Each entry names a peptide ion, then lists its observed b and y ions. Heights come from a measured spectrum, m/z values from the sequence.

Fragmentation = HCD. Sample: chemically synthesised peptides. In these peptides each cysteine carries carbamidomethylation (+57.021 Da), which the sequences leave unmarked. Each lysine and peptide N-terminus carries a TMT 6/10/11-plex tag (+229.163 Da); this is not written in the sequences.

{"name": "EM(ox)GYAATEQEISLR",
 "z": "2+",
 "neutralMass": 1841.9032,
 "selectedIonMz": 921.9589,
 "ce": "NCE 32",
 "moz": [359.213, 175.119, 488.319, 1337.670, 745.420, 1117.585, 868.407, 1046.548, 975.511, 874.463, 1280.648, 797.370, 726.333, 1098.497, 375.235, 1355.599, 506.248, 969.455, 1484.705, 288.203, 617.362, 1226.556, 563.270, 1468.683, 1555.715, 1668.799],
 "intensity": [100, 76, 62, 55, 53, 50, 38, 38, 31, 25, 24, 23, 22, 22, 21, 21, 18, 16, 13, 11, 10, 10, 8, 8, 5, 5],
 "ann": ["b1", "y1", "y4", "y12", "y6", "y10", "b6", "y9", "y8", "y7", "y11", "b5", "b4", "b8", "y3", "b10", "b2", "b7", "y13", "y2", "y5", "b9", "b3", "b11", "b12", "b13"]}

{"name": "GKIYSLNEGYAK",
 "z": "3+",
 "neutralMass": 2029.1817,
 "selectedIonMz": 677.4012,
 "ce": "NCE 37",
 "moz": [504.318, 667.398, 617.882, 447.313, 710.914, 460.802, 376.276, 682.403, 910.483, 560.860, 796.440, 379.270, 610.376, 792.445, 1110.599, 322.728, 1023.567, 1007.629, 1273.663, 644.450, 827.964, 920.597, 757.534, 1234.756, 1120.713, 1363.799, 1420.820, 1386.747, 287.192, 872.506, 1583.883, 512.287, 305.692],
 "intensity": [100, 90, 86, 79, 57, 56, 55, 52, 40, 39, 32, 28, 28, 26, 18, 15, 14, 13, 12, 11, 11, 11, 9, 8, 6, 5, 5, 4, 3, 3, 3, 2, 1],
 "ann": ["b5++", "y4", "b7++", "y2", "b9++", "b4++", "y1", "b8++", "y6", "b6++", "y5", "b3++", "y3", "b10++", "y8", "b2++", "y7", "b5", "y9", "b2", "b11++", "b4", "b3", "b7", "b6", "b8", "b9", "y10", "b1", "y11++", "b10", "y7++", "y3++"]}

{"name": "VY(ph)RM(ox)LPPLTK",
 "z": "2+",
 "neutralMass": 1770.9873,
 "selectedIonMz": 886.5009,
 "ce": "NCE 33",
 "moz": [784.513, 376.276, 477.323, 988.489, 687.460, 897.597, 728.369, 329.239, 875.405, 590.407, 572.268, 543.274, 698.867, 722.385, 1044.632, 1295.678, 1085.542],
 "intensity": [100, 48, 31, 19, 17, 13, 11, 8, 6, 4, 3, 2, 2, 2, 2, 2, 1],
 "ann": ["y5", "y1", "y2", "b5", "y4", "y6", "b3", "b1", "b4", "y3", "b2", "b6++", "b9++", "y9++", "y7", "b8", "b6"]}

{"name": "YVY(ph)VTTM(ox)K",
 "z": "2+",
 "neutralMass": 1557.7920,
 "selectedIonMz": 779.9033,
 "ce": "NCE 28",
 "moz": [393.234, 492.302, 376.276, 1166.573, 725.406, 735.332, 834.400, 824.475, 523.311, 1067.505, 624.359],
 "intensity": [100, 49, 48, 32, 24, 24, 19, 16, 14, 14, 12],
 "ann": ["b1", "b2", "y1", "y7", "y4", "b3", "b4", "y5", "y2", "y6", "y3"]}

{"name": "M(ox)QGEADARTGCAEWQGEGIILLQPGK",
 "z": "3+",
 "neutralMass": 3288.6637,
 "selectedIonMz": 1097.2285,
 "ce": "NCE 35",
 "moz": [530.350, 1207.147, 658.409, 771.493, 884.577, 376.276, 877.392, 997.661, 1090.470, 1147.012, 433.297, 1203.554, 1167.766, 377.206, 811.859, 1061.960, 1260.096, 1316.638, 1353.830, 505.264, 691.328, 968.928, 1393.211, 265.679, 747.337, 1110.745, 1300.179, 1457.240],
 "intensity": [100, 21, 16, 15, 14, 12, 10, 9, 8, 7, 6, 6, 5, 4, 4, 4, 4, 3, 3, 2, 2, 2, 2, 1, 1, 1, 1, 1],
 "ann": ["y3", "y20++", "y4", "y5", "y6", "y1", "b6", "y7", "b18++", "b19++", "y2", "b20++", "y9", "b1", "b13++", "b17++", "b21++", "b22++", "y11", "b2", "b4", "b15++", "y24++", "y3++", "b12++", "y8", "y22++", "y25++"]}

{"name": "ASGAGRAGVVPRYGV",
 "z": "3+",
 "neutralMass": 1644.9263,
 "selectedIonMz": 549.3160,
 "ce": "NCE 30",
 "moz": [516.298, 365.214, 528.312, 591.325, 917.520, 690.393, 673.370, 478.777, 846.483, 175.108, 338.171, 573.319, 445.261, 789.462, 118.086, 388.239],
 "intensity": [100, 27, 26, 21, 12, 9, 8, 7, 7, 6, 5, 5, 4, 3, 2, 2],
 "ann": ["b4", "b6++", "b10++", "y5", "y9", "y6", "y14++", "b9++", "y8", "y2", "y3", "b5", "b3", "y7", "y1", "b2"]}

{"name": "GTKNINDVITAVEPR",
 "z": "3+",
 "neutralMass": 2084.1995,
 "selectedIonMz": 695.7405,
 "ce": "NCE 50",
 "moz": [272.172, 601.351, 175.119, 430.274, 287.192, 543.837, 373.252, 388.239, 650.885, 571.320, 884.520, 486.816, 672.367, 401.214, 785.452, 500.283, 707.427, 859.540, 1201.694],
 "intensity": [100, 75, 59, 17, 9, 9, 7, 7, 6, 5, 5, 4, 4, 3, 3, 2, 2, 2, 2],
 "ann": ["y2", "b7++", "y1", "b4++", "b1", "b6++", "b3++", "b2", "b8++", "y5", "y8", "b5++", "y6", "y3", "y7", "y4", "b9++", "b4", "b7"]}

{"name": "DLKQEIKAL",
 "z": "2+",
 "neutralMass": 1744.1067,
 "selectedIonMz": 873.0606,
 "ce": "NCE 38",
 "moz": [700.966, 771.995, 807.513, 1072.640, 560.397, 815.539, 345.197, 943.598, 673.481, 930.582, 1185.724, 458.281, 644.424, 536.824],
 "intensity": [100, 59, 51, 41, 39, 29, 27, 22, 20, 20, 20, 15, 12, 10],
 "ann": ["y8++", "b7++", "b8++", "b5", "y3", "b3", "b1", "b4", "y4", "y6", "b6", "b2", "y7++", "b5++"]}

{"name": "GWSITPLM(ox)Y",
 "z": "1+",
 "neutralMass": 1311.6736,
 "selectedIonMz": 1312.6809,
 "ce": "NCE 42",
 "moz": [560.303, 473.271, 287.192, 673.387, 774.435, 329.117, 182.081],
 "intensity": [100, 48, 37, 22, 12, 4, 1],
 "ann": ["b3", "b2", "b1", "b4", "b5", "y2", "y1"]}

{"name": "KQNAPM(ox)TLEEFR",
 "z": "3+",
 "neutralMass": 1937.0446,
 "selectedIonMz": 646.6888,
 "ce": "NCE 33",
 "moz": [322.187, 450.787, 415.268, 175.119, 693.357, 358.247, 451.230, 623.355, 744.418, 794.404, 808.940, 294.218, 572.831, 679.897, 829.530, 900.567, 1038.492],
 "intensity": [100, 83, 75, 33, 25, 17, 17, 17, 17, 17, 17, 8, 8, 8, 8, 8, 8],
 "ann": ["y2", "b4++", "b3++", "y1", "y5", "b2++", "y3", "b7++", "b9++", "y6", "b10++", "b1++", "b6++", "b8++", "b3", "b4", "y8"]}

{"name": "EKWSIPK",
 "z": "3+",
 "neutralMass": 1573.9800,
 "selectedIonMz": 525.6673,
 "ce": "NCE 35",
 "moz": [473.328, 495.295, 551.837, 608.895, 451.779, 989.582, 1102.666, 358.739, 376.276, 237.168, 586.413, 859.524, 716.471, 902.550, 600.363],
 "intensity": [100, 67, 39, 14, 13, 13, 13, 12, 10, 8, 8, 7, 3, 3, 2],
 "ann": ["y2", "b4++", "b5++", "y6++", "b3++", "b4", "b5", "b2++", "y1", "y2++", "y3", "y5", "b2", "b3", "b6++"]}